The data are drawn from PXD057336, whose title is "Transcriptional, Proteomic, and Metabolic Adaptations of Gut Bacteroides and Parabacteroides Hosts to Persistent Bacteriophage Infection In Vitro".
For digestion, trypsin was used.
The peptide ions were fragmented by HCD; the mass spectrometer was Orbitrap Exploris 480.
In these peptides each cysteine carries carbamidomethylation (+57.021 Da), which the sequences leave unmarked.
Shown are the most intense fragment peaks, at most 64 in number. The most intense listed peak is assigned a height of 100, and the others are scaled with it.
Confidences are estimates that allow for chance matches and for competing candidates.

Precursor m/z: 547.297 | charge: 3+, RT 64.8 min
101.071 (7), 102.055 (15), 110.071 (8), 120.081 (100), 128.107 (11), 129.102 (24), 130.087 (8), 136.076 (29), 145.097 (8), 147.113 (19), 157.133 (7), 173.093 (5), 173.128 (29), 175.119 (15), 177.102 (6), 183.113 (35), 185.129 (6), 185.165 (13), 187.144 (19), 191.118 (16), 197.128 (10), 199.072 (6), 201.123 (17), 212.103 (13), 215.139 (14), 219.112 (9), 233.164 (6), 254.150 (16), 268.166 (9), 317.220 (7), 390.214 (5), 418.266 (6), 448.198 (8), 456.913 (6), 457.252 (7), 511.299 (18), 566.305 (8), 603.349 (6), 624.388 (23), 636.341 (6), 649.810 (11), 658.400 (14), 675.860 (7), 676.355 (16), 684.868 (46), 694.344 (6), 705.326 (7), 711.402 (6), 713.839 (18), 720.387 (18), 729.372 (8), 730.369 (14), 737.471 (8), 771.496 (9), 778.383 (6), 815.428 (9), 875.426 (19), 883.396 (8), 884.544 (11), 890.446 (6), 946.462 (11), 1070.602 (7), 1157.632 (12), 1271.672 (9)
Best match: VTAPNSGEFILGHGLK - 99%
Monoisotopic mass: 1638.8730 Da; Intensity explained: 58%; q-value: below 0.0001; Neutral mass: 1638.869 Da
Peak identities: 120.08: Imm-F, 684.87: y_13++, 183.11: b_2-H2O, 173.13: a_2, 129.10: y_1-H2O, 624.39: y_6, 147.11: y_1, 720.39: y_14++, 511.30: y_5, 201.12: b_2, 254.15: b_3-H2O, 676.36: y_13-NH3++, 102.06: Imm-E, 212.10: int(PN), 1157.63: y_11, 884.54: y_8, 1271.67: y_12, 110.07: Imm-H, 130.09: y_1-NH3, 737.47: y_7, 145.10: int(TA-CO), 1070.60: y_10, 317.22: y_3, 675.86: y_13-H2O++, 457.25: y_13+++ M+1, 636.34: y_12++, 456.91: y_13+++, 173.09: int(TA)